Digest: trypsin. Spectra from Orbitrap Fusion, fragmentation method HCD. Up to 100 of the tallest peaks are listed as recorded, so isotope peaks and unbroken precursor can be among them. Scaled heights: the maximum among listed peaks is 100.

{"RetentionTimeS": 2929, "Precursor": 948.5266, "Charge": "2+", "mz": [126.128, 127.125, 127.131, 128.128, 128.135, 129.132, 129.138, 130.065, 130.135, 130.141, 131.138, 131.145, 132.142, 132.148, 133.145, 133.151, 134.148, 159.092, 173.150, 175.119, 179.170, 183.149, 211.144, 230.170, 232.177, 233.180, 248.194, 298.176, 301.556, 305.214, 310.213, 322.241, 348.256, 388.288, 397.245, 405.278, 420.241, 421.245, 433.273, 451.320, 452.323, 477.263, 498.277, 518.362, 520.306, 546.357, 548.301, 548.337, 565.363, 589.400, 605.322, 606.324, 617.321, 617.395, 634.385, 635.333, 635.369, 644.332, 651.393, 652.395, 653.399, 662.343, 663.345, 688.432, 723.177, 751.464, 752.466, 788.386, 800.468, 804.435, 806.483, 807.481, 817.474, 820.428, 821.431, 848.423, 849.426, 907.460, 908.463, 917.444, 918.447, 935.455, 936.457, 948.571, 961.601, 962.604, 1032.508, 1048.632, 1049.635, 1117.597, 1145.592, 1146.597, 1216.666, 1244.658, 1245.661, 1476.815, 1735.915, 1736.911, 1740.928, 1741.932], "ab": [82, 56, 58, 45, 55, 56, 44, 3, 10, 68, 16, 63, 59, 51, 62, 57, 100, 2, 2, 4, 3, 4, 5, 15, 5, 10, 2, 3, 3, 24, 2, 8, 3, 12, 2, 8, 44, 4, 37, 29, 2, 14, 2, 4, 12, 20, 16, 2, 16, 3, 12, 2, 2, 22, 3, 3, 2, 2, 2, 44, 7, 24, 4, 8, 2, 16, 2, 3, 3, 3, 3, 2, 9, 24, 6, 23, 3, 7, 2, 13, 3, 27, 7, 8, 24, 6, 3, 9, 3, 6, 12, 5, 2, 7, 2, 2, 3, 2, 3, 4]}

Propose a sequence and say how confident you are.
[TMTpro]-DGAGGWSPLVSNK[TMTpro] - firm, 99%

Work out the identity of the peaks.
tag reporter = 126.13, tag reporter = 127.13, tag reporter = 127.13, tag reporter = 128.13, tag reporter = 128.14, tag reporter = 129.13, tag reporter = 129.14, tag reporter = 130.14, tag reporter = 130.14, tag reporter = 131.14, tag reporter = 131.15, tag reporter = 132.14, tag reporter = 132.15, tag reporter = 133.15, tag reporter = 133.15, tag reporter = 134.15, imm. W = 159.09, int. PL-CO = 183.15, int. PL = 211.14, int. SPL = 298.18, intact tag = 305.21, int. PLV = 310.21, int. SPLV = 397.25, b1 = 420.24, b1 13C = 421.25, y1 = 451.32, y1 13C = 452.32, b2 = 477.26, a3 = 520.31, b3 = 548.30, y2-NH3 = 548.34, y2 = 565.36, b4 = 605.32, b4 13C = 606.32, y3-H2O = 634.39, y3-NH3 = 635.37, b5-H2O = 644.33, y3 = 652.40, y3 13C = 653.40, b5 = 662.34, b5 13C = 663.35, y4 = 751.46, y4 13C = 752.47, a6 = 820.43, a6 13C = 821.43, b6 = 848.42, b6 13C = 849.43, a7 = 907.46, a7 13C = 908.46, b7-H2O = 917.44, b7-H2O 13C = 918.45, b7 = 935.46, b7 13C = 936.46, y6 = 961.60, y6 13C = 962.60, b8 = 1032.51, y7 = 1048.63, y7 13C = 1049.64, a9 = 1117.60, b9 = 1145.59, b9 13C = 1146.60, a10 = 1216.67, b10 = 1244.66, b10 13C = 1245.66, y12 = 1476.82

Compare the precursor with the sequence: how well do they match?
The m/z should be 948.5272 in theory, so the error is -0.6 ppm.

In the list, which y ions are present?
y1, y2, y3, y4, y6, y7 and y12.

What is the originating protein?
Contactin associated protein family member 4 (Cntnap4, A0ABK0L7V6), residues 101 to 113.